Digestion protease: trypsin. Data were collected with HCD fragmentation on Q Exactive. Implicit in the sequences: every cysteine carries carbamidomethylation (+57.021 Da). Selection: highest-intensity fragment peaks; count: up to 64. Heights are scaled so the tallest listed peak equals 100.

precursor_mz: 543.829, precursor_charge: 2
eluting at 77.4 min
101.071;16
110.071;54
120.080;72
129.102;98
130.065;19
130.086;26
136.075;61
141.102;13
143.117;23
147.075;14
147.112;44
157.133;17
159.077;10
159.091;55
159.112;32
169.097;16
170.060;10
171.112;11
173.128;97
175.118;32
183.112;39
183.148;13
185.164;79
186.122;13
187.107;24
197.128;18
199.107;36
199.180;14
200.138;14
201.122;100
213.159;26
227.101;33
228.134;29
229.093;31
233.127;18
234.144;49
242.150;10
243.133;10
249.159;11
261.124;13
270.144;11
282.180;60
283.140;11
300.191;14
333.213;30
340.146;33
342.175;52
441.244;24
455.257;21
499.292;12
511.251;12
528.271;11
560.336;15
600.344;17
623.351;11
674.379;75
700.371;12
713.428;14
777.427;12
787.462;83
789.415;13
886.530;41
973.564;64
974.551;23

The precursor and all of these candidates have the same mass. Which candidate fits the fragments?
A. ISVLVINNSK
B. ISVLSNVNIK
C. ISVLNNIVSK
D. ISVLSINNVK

Answer: C, ISVLNNIVSK.

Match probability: 99%
Identified fragments: 147.112 (y1+), 234.144 (y2+), 333.213 (y3+), 560.336 (y5+), 674.379 (y6+), 787.462 (y7+), 886.530 (y8+), 973.564 (y9+), 201.122 (b2+), 300.191 (b3+), 129.102 (y1-H2O+), 130.086 (y1-NH3+), 183.112 (b2-H2O+), 282.180 (b3-H2O+), 623.351 (b6-H2O+), 173.128 (a2+), 342.175 (LNN internal), 441.244 (VLNN internal), 455.257 (LNNI internal)